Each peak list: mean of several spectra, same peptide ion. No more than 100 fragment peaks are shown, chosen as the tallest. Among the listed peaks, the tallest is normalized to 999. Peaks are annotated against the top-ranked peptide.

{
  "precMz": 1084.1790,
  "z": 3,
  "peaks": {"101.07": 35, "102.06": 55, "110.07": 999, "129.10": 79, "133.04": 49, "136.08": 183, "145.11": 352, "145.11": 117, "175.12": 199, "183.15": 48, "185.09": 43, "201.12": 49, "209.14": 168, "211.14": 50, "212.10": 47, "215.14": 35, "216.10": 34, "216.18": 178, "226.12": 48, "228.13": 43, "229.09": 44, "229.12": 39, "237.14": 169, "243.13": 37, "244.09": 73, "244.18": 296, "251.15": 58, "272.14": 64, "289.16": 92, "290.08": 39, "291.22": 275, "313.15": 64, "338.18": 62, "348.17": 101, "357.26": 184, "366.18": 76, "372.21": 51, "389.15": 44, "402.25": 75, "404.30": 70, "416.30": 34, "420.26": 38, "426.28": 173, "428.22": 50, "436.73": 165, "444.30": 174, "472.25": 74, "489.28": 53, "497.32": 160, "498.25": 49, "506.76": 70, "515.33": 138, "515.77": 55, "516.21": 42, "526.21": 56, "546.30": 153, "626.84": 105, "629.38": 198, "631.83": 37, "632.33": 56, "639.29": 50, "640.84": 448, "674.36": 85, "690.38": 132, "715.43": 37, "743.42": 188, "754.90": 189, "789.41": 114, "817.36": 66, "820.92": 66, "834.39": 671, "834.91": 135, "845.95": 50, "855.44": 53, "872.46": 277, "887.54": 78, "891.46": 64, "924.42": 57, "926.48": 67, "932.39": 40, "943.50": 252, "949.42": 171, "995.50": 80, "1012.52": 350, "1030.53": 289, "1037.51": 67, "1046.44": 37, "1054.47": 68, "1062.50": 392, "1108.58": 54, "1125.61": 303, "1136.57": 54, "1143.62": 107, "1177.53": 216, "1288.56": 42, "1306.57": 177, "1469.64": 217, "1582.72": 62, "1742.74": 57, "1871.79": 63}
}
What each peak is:
175.12	y1 +R
289.16	y2 +N
402.25	y3 +I
489.28	y4 +S
546.30	y5 +G
674.36	y6 +Q
834.39	y7 +C[Carbamidomethyl]
949.42	y8 +D
1062.50	y9 +L
1177.53	y10 +D
1306.57	y11 +E
1469.64	y12 +Y
1582.72	y13 +L
1742.74	y14 +C[Carbamidomethyl]
1871.79	y15 +E
1054.47	y17 2+ +HV
244.18	b1 +[iTRAQ4plex]-V
357.26	b2 +L
444.30	b3 +S
515.33	b4 +A
629.38	b5 +N
743.42	b6 +N
872.46	b7 +E
943.50	b8 +A
1030.53	b9 +S
1143.62	b10 +I
640.84	b11 2+ +H
690.38	b12 2+ +V
754.90	b13 2+ +E
834.91	b14 2+ +C[Carbamidomethyl]
891.46	b15 2+ +L
1037.51	b17 2+ +YE
272.14	y2-NH3
472.25	y4-NH3
817.36	y7-NH3
932.39	y8-NH3
1288.56	y11-H2O
426.28	b3-H2O
497.32	b4-H2O
855.44	b7-NH3
926.48	b8-NH3
1012.52	b9-H2O
1125.61	b10-H2O
631.83	b11-H2O 2+
632.33	b11-NH3 2+
216.18	a1
416.30	a3
715.43	a6
201.12	internal-LS
209.14	internal-HV-CO
216.10	internal-NE-CO
228.13	internal-IN
229.09	internal-NN
229.12	internal-VE
237.14	internal-HV
244.09	internal-NE
251.15	internal-IH
290.08	internal-EC[Carbamidomethyl]
338.18	internal-SIH
348.17	internal-HVE-H2O
366.18	internal-HVE
389.15	internal-VEC[Carbamidomethyl]
526.21	internal-HVEC[Carbamidomethyl]
101.07	imm(Q)
102.06	imm(E)
110.07	imm(H)
133.04	imm(C(cam))
136.08	imm(Y)
145.11	intact tag
Proposed sequence: [iTRAQ4plex]-VLSANNEASIHVEC[Carbamidomethyl]LYEDLDC[Carbamidomethyl]QGSINR, probability 99%
Formula: C132[13C]3H216N39[15N]O49S2; Calculated monoisotopic mass: 3249.5152 Da; Intensity explained: 83%; Bonds covered: 26 of 26; Stretches of unproven order: none

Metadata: Sample: Plasmodium falciparum. Fragmentation by HCD.